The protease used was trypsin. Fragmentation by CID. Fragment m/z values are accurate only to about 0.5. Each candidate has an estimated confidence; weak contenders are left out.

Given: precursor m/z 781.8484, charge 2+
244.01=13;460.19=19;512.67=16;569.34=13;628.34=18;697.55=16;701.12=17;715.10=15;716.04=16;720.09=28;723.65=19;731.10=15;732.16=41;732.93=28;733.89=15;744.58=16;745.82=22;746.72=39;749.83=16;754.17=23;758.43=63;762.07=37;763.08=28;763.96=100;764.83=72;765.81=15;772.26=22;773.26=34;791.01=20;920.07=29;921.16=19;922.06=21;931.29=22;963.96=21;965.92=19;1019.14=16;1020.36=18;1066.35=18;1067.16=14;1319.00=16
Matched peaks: 244.01 y2 +PK, 720.09 y6, 791.01 y7 +A, 920.07 y8 +E, 1019.14 y9 +V, 731.10 y13^2+, 772.26 b7, 754.17 b7-H2O, 921.16 y8 isotope
ID: TPSEEVEASEMEPK, 90%
Modified residues: none; Precursor error: +0.3 ppm; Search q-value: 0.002